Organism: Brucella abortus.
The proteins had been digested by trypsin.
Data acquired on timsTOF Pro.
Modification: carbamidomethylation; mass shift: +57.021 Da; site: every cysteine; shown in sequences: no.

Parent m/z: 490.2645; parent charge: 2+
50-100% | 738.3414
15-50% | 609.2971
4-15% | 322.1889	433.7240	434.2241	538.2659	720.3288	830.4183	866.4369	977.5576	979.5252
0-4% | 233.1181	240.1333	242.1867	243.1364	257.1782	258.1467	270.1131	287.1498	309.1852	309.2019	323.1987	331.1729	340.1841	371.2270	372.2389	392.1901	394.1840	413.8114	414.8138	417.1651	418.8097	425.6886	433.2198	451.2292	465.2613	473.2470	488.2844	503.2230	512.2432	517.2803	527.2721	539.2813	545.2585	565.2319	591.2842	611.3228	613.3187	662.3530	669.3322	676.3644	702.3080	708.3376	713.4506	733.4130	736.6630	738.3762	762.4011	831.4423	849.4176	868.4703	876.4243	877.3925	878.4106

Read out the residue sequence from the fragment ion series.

Neutral precursor mass: 978.514 Da, from m/z 490.2645 at charge 2+.

y ladder (C-terminus first), start = water + proton (19.018):
y2 322.1889: +303.1711 = a gap that fits F + R (order open)
y3 451.2292: +129.0403 = E
y4 538.2659: +87.0367 = S
y5 609.2971: +71.0312 = A
y6 738.3414: +129.0443 = E
y7 866.4369: +128.0955 = K
From the end of the y ladder to the whole peptide (MH+): 113.08 = L/I

The b ladder begins at 1.007 (a proton) and is read from the N-terminus:
b2 242.1867: +241.1794 = a gap that fits K + L/I (order open)
b3 371.2270: +129.0403 = E

That gives LKEASE<303.1711>; these steps do not settle the rest. Any L could be I.

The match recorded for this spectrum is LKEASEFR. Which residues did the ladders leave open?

303.1711: FR, 303.170 by calculation
The peptide's calculated mass is 978.513 Da.

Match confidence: 99%
Annotated peaks:
- 738.3414: y6
- 609.2971: y5
- 979.5252: p
- 322.1889: y2
- 538.2659: y4
- 433.7240: y7 2+
- 720.3288: y6-H2O
- 866.4369: y7
- 849.4176: y7-NH3
- 242.1867: b2
- 371.2270: b3
- 240.1333: internal KE-H2O
- 451.2292: y3
- 591.2842: y5-H2O
- 258.1467: internal KE
- 433.2198: y3-H2O
- 417.1651: internal EASE